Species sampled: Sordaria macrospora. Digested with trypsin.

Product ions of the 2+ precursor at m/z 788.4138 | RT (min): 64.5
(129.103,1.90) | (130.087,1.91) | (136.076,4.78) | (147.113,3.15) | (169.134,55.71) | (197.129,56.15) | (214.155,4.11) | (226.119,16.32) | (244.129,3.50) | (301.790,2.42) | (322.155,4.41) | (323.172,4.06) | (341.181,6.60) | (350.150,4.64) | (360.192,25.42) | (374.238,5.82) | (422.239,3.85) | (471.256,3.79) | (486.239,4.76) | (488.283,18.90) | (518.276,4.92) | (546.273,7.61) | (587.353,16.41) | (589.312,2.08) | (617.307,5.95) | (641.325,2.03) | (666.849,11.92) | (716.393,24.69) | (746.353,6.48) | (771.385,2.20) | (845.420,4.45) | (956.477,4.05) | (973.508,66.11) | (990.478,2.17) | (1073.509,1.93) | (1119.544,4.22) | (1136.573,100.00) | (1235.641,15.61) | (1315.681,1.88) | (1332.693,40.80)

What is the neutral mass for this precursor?
First m/z − 1.00728, then × 2: 1574.813 Da.

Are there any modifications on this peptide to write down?
The answer is no.

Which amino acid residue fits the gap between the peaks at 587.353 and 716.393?
Subtraction gives 129.040, which matches the residue mass of glutamate (E) (129.043).

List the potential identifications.
GSVPVYWAEVNNLK (prob. 0.99)

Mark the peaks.
y1 (147.113); y3 (374.238); y4 (488.283); y5 (587.353); y6 (716.393); y8 (973.508); y9 (1136.573); y10 (1235.641); y11 (1332.693); y11++ (666.849); b3 (244.129); b4 (341.181); y1-H2O (129.103); y1-NH3 (130.087); y4-NH3 (471.256); y8-NH3 (956.477); y9-NH3 (1119.544); b3-H2O (226.119); b4-H2O (323.172); b5-H2O (422.239); b7-H2O (771.385); int. VP-CO (169.134); int. VP (197.129); int. YW-CO (322.155); int. YW (350.150); int. PVY (360.192); int. PVYW (546.273); int. PVYWA (617.307); int. PVYWAE (746.353); imm Y (136.076)

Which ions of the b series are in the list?
b3 and b4.

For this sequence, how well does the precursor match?
m/z (calc) = 788.4119; error = +2.4 ppm.

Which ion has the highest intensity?
It is y9 at m/z 1136.573: the last 9 residues (YWAEVNNLK), charge 1+.